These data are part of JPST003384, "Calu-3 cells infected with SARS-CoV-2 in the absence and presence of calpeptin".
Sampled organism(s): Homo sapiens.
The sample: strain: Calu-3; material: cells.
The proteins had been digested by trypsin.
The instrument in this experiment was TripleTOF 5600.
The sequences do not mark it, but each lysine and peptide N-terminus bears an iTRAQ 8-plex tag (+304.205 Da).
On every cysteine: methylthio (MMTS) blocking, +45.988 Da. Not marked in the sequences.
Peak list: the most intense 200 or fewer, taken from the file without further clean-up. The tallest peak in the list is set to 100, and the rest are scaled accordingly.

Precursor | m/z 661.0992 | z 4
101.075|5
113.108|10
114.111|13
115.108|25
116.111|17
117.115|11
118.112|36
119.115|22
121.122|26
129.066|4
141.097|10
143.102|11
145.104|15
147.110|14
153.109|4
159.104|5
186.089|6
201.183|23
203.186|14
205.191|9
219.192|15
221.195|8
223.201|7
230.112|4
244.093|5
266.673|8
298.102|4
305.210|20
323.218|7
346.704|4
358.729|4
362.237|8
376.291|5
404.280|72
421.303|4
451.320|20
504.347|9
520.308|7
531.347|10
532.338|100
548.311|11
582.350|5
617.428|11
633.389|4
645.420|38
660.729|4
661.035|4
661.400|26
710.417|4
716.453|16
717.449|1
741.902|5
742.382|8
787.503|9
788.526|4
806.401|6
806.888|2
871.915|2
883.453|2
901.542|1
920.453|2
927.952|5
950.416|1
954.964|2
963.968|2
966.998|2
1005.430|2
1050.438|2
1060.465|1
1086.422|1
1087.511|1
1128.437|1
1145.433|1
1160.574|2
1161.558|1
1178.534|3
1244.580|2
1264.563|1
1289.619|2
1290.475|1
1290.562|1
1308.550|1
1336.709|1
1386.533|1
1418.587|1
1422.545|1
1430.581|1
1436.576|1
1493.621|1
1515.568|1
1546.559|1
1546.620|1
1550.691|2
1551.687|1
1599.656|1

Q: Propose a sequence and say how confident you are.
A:
1) VQIAANEETQEREEQMK | almost certain

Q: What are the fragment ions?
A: {"113.108": "reporter", "114.111": "reporter", "115.108": "reporter", "116.111": "reporter", "117.115": "reporter", "118.112": "reporter", "119.115": "reporter", "121.122": "reporter", "186.089": "internal-AN", "230.112": "internal-TQ", "244.093": "internal-NE", "376.291": "a1+", "404.280": "b1+", "451.320": "y1+", "504.347": "a2+", "532.338": "b2+", "582.350": "y2+", "617.428": "a3+", "645.420": "b3+", "710.417": "y3+", "716.453": "b4+", "787.503": "b5+", "806.401": "y10++", "901.542": "b6+", "927.952": "y12++", "954.964": "y13-NH3++", "1087.511": "b16-NH3++"}

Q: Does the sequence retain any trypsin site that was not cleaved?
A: Total missed: 1 (after R12).

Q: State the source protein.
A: Nuclear autoantigenic sperm protein (NASP, P49321), residues 456 to 472.

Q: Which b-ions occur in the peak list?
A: b1, b2, b3, b4, b5 and b6.